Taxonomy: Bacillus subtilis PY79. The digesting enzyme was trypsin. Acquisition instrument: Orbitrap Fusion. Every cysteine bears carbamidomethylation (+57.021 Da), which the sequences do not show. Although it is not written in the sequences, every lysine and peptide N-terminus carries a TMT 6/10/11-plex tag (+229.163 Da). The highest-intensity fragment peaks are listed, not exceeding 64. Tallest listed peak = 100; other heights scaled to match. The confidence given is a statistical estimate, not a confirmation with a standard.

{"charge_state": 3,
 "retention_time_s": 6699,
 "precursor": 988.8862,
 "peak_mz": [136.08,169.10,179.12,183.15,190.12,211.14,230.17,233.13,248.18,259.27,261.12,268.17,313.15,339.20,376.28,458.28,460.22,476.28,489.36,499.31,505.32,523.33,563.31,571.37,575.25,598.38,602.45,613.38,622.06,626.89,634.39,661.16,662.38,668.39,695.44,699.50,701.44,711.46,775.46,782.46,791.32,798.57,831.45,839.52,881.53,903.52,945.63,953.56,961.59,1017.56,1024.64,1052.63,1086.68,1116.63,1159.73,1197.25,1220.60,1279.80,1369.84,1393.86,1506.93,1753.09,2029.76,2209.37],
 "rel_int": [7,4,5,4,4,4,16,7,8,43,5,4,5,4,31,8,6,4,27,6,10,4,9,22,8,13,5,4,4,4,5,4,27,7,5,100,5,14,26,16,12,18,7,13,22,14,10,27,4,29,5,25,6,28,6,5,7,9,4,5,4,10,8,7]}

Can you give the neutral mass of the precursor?
It comes to 2963.637 Da, via (m/z − 1.00728) × 3.

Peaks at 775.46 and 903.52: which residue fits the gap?
Difference 128.06, in line with glutamine (Q) (residue mass 128.06).

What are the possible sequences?
1) M[Oxidation]VSVIQNVPTNFDTDLFVPIIK (prob. 99%)

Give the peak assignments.
int. PI-28 183.15, int. PI 211.14, tag ion 230.17, int. PTN 313.15, y_1 376.28, int. PTNF 460.22, b_2 476.28, y_2 489.36, b_3-64 499.31, b_3 563.31, int. PTNFD 575.25, b_4-64 598.38, y_3 602.45, b_4 662.38, y_4 699.50, b_5-64 711.46, b_5 775.46, y_5 798.57, b_6-64 839.52, b_6 903.52, y_6 945.63, b_7-64 953.56, b_7 1017.56, b_8-64 1052.63, b_8 1116.63

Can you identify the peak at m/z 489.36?
Assignment for m/z 489.36: y_2, i.e. the last 2 residues (IK), charge 1+.